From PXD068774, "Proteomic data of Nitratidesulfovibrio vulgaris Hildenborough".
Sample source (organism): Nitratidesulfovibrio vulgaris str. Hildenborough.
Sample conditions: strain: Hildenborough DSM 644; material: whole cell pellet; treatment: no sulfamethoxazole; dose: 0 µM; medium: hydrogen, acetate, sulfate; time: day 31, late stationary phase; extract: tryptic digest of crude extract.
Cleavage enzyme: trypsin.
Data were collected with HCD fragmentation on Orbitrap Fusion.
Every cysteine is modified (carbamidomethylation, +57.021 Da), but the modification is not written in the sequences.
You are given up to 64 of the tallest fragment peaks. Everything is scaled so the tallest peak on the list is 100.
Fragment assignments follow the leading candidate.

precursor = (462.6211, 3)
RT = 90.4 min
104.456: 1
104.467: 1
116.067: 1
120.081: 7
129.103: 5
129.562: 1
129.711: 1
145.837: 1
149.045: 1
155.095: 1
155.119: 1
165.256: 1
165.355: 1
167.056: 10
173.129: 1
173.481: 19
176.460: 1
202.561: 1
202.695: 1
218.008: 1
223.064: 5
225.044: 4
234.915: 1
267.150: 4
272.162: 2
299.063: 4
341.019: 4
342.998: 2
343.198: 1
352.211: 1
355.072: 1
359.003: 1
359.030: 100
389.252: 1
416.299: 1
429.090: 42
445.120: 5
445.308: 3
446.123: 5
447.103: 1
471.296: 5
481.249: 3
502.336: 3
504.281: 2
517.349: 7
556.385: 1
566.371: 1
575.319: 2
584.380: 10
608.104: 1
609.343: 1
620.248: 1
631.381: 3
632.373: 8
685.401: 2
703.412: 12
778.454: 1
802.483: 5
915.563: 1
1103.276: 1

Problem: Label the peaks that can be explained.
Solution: y3 = 416.299; y4 = 517.349; y5 = 632.373; y6 = 703.412; y6++ = 352.211; y7 = 802.483; y8 = 915.563; b5 = 471.296; b6 = 584.380; y1-H2O = 129.103; y6-H2O = 685.401; b6-H2O = 566.371; a6 = 556.385

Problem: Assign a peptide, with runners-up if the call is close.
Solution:
- KATVALVADTLRK (99%)
Looks chimeric with: FFELLTR (2+), giving y3 = 389.252; y4 = 502.336; y5 = 631.381; y6 = 778.454